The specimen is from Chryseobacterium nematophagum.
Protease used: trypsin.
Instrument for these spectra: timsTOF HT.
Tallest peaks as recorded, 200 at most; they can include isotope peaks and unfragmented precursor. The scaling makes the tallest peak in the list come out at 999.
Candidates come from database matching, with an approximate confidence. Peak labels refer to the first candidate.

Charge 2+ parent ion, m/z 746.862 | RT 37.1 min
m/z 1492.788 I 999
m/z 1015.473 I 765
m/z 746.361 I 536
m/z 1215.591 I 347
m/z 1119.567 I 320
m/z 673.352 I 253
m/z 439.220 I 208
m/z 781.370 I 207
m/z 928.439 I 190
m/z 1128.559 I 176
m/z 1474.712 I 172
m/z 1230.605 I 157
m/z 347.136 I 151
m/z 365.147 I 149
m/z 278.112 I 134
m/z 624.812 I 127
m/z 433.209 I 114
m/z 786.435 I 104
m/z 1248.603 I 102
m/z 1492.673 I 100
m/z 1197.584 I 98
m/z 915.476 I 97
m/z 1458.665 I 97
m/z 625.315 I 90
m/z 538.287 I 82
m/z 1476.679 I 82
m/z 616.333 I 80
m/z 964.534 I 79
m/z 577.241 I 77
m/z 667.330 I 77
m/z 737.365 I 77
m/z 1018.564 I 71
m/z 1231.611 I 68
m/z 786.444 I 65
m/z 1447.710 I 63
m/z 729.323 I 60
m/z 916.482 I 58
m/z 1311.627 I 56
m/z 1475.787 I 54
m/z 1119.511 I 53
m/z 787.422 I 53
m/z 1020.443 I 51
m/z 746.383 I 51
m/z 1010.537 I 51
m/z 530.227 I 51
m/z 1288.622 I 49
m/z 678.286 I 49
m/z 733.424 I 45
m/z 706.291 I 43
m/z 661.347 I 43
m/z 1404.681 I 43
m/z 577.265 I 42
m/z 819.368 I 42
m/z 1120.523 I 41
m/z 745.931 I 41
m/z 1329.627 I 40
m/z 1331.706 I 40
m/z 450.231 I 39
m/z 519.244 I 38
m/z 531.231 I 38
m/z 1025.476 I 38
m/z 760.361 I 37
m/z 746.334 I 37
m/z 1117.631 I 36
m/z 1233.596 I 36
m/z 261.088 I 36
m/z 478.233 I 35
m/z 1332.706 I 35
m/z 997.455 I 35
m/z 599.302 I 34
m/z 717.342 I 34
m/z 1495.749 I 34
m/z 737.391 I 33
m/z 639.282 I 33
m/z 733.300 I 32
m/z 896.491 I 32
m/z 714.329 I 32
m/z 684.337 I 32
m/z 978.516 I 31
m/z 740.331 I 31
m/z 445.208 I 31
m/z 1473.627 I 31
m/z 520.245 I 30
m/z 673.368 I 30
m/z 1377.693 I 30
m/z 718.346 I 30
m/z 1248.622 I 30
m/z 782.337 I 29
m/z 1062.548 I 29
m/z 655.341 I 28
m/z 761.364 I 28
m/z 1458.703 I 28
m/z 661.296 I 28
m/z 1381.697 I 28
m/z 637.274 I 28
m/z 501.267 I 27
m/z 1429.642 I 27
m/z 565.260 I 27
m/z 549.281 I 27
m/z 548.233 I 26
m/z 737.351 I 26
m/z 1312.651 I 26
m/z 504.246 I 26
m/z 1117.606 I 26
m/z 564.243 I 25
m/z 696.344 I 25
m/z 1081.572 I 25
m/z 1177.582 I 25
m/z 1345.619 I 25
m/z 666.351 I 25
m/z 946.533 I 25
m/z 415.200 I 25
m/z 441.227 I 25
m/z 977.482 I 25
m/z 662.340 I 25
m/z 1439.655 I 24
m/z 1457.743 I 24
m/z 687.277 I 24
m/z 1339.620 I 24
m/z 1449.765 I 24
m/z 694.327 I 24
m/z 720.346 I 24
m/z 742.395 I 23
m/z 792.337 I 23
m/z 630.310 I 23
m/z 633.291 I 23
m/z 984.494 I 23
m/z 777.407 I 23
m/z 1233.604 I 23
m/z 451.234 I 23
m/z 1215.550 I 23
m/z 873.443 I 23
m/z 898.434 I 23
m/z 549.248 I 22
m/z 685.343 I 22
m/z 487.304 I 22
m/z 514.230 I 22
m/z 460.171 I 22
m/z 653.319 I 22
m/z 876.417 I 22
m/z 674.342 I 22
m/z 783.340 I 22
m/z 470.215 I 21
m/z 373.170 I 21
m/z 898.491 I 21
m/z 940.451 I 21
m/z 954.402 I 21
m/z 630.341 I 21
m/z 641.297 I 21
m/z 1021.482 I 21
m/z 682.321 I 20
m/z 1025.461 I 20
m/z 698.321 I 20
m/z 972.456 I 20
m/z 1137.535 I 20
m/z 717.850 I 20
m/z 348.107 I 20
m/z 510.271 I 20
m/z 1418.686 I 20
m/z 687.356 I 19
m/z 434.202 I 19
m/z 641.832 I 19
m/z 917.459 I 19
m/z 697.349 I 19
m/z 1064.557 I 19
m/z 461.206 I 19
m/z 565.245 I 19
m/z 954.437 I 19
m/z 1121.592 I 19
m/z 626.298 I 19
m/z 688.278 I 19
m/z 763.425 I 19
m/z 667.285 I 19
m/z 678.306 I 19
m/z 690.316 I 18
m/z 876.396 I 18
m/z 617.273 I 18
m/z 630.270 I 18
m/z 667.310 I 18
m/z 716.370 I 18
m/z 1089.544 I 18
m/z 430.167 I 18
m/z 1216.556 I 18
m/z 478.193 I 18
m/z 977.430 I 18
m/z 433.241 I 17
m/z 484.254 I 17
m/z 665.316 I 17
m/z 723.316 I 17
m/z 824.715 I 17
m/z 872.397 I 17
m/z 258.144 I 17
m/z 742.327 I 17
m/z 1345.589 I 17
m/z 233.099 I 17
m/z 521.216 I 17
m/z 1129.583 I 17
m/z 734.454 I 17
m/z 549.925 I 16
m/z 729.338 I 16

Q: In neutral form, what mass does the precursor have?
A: First m/z − 1.00728, then × 2: 1491.709 Da.

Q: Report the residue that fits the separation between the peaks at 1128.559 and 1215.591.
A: The match is serine (S): gap 87.032, residue mass 87.032.

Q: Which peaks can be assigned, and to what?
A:
y3 +YEK 439.220
y4 +V 538.287
y5 +E 667.330
y6 +N 781.370
y7 +F 928.439
y8 +S 1015.473
y9 +L 1128.559
y10 +S 1215.591
y11 +N 1329.627
y11²⁺ 665.316
b2 +YN 278.112
b3 +S 365.147
b4 +L 478.233
b5 +S 565.260
y2-H2O 258.144
y8-H2O 997.455
y10-H2O 1197.584
y10-H2O²⁺ 599.302
y11-H2O 1311.627
b2-NH3 261.088
b3-H2O 347.136
b4-NH3 461.206
b5-NH3 548.233
b6-H2O 694.327
a4 450.231
int. SFNE 478.193
a4+i 451.234

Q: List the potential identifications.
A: YNSLSFNEVYEK - 90%
Likely co-fragmented peptide: GWEGFEIGPKEDK/2 at m/z 746.36, with b5 577.241, y5 616.333, y6 673.352, y7 786.435, b7 819.368, y8 915.476, y9 1062.548, y10 1119.567, y11 1248.603